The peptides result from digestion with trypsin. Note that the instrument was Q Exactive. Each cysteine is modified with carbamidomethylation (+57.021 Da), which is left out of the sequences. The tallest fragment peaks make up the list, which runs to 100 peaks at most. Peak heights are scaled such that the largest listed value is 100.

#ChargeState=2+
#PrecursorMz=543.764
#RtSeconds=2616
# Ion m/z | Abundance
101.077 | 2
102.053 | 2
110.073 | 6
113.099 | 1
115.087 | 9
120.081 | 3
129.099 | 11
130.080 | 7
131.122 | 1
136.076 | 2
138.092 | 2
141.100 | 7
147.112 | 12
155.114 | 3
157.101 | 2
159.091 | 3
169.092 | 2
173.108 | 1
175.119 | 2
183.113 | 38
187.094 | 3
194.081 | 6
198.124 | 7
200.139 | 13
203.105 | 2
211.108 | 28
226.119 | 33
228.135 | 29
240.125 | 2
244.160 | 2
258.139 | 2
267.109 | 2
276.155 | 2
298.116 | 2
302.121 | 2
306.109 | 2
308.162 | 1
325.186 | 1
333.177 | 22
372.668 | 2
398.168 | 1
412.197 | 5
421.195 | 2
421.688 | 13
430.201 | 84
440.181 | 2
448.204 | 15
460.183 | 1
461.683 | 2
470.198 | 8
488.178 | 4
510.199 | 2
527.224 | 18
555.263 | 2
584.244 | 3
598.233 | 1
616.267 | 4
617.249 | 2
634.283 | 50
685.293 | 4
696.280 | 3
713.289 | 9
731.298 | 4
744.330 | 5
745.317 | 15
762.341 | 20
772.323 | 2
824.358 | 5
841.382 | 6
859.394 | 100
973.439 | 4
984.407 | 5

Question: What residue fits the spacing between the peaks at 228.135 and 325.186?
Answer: The separation is 97.051, consistent with proline (P) at residue mass 97.053.

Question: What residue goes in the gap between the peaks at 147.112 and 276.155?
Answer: Difference 129.043, in line with glutamate (E) (residue mass 129.043).

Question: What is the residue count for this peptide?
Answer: 9 residues in total.

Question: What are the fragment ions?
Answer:
mz,ion
147.112,y1
276.155,y2
333.177,y3
448.204,y4
634.283,y5
762.341,y6
859.394,y7
430.201,y7^2
973.439,y8
228.135,b2
325.186,b3
616.267,y5-H2O
617.249,y5-NH3
744.330,y6-H2O
745.317,y6-NH3
372.668,y6-H2O^2
841.382,y7-H2O
421.195,y7-H2O^2
421.688,y7-NH3^2
211.108,b2-NH3
308.162,b3-NH3
200.139,a2
198.124,int PQ-CO
226.119,int PQ
412.197,int PQW
488.178,int WDGE
527.224,int PQWD
584.244,int PQWDG
713.289,int PQWDGE
102.053,imm(E)
159.091,imm(W)

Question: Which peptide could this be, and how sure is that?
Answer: LNPQWDGEK - firm, 99%

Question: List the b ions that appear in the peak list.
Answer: b2 and b3.

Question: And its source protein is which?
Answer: Lactoperoxidase (LPO, P22079), residues 400 to 408.

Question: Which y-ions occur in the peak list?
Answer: y1, y2, y3, y4, y5, y6, y7 and y8.

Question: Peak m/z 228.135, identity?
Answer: The annotation at m/z 228.135 is b2, which stands for the first 2 residues (LN), charge 1+.